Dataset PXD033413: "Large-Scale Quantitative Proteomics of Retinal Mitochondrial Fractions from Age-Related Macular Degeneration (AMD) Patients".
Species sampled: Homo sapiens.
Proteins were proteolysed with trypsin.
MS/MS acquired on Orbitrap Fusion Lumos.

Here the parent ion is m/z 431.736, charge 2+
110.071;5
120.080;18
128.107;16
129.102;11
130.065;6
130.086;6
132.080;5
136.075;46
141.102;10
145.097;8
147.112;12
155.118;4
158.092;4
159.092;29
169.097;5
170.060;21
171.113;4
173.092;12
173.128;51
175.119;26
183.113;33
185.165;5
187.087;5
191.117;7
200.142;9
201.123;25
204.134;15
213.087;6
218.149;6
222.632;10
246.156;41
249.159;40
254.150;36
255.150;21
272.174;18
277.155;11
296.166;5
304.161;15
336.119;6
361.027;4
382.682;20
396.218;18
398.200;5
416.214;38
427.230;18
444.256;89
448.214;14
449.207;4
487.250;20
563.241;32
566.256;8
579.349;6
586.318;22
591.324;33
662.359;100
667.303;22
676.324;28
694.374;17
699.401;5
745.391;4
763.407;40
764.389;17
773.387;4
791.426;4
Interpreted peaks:
147.112: y1 +K
204.134: y2 +G
416.214: y4 +PD
487.250: y5 +A
586.318: y6 +V
699.401: y7 +L
277.155: b2 +YL
129.102: y1-H2O
130.086: y1-NH3
398.200: y4-H2O
249.159: a2
136.075: imm. Y
Proposed peptide: YLVAPDGK
Certainty: 95%
Mods: none | Molecular formula: C40H63N9O12 | Matched intensity: 19% | Bond coverage: 6 of 7 | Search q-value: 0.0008 | From protein: Glutathione peroxidase 7 (GPX7, Q96SL4) | Location: 147-154 | Protein's organism: Homo sapiens | Observed mass: 861.457 Da | Order not shown by the fragments: P5-D6
Looks chimeric with: VTAFPATR/2 at m/z 431.74, with y1 175.119, b2 201.123, y4 444.256, y5 591.324, y6 662.359, y7 763.407